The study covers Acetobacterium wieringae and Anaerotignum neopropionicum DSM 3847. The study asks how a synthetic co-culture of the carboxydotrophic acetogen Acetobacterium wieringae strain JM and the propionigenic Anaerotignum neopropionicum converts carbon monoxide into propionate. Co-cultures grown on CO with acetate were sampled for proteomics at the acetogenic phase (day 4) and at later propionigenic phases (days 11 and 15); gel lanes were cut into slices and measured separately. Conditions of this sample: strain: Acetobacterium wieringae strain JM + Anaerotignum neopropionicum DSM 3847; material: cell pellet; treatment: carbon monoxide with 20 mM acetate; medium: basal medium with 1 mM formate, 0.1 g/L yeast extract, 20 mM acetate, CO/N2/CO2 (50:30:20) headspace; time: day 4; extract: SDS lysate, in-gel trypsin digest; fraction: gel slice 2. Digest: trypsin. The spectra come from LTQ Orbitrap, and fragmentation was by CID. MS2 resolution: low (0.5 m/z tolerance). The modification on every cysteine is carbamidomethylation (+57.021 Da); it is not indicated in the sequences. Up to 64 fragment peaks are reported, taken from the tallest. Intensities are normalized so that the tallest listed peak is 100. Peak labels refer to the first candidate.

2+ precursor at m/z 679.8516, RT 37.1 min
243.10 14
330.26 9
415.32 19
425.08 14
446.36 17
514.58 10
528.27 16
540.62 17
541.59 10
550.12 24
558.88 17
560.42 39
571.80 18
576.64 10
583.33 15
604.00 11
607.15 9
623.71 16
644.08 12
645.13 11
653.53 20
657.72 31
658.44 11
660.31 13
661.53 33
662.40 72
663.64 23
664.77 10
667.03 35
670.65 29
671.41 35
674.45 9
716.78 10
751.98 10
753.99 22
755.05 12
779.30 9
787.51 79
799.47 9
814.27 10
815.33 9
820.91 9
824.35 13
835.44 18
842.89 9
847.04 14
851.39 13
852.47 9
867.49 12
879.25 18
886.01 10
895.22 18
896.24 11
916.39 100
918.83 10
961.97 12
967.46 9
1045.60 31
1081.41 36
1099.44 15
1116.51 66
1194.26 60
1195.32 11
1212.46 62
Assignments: 243.10 (b2) | 415.32 (a4) | 425.08 (b4-H2O) | 446.36 (y3) | 558.88 (y9²⁺) | 560.42 (y4) | 674.45 (y5) | 787.51 (y6) | 799.47 (b7) | 916.39 (y7) | 1045.60 (y8) | 1081.41 (b9-H2O) | 1099.44 (b9) | 1116.51 (y9) | 1212.46 (b10)
Leading candidate: EIAEELNNWIK (99%)
Modified residues: none; Molecular formula: C61H95N15O20; Precursor mass error: +0.6 ppm; Intensity explained: 39%; Bond coverage: 9 of 10; Residues the ladder does not order: E1-I2